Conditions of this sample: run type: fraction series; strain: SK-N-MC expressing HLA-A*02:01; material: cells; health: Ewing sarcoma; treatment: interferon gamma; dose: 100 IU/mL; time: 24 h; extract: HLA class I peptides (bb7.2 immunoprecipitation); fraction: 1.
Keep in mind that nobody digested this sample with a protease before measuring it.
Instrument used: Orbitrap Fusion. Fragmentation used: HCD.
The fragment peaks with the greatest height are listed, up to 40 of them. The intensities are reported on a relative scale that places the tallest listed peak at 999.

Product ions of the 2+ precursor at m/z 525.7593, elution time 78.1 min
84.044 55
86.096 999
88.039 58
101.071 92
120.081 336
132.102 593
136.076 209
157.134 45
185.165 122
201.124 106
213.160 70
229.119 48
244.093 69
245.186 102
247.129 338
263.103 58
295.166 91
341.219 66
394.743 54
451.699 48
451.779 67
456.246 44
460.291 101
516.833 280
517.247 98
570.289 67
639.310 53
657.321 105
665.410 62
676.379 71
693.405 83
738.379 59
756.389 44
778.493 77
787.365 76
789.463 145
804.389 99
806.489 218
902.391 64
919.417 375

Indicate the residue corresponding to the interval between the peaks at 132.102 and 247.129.
Spacing 115.027 -> aspartate (D), residue mass 115.027.

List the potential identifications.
{"VLQDNSFDL": "secure, 99%"}

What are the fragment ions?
[(84.044, "imm. Q-NH3"), (86.096, "imm. L/I"), (88.039, "imm. D"), (101.071, "imm. Q"), (120.081, "imm. F"), (132.102, "y1"), (185.165, "a2"), (213.160, "b2"), (229.119, "y2-H2O"), (244.093, "int(QD)"), (247.129, "y2"), (263.103, "int(FD)"), (341.219, "b3"), (456.246, "b4"), (517.247, "parent-NH3++"), (570.289, "b5"), (639.310, "b6-H2O"), (657.321, "b6"), (787.365, "b7-NH3"), (804.389, "b7"), (902.391, "b8-NH3"), (919.417, "b8")]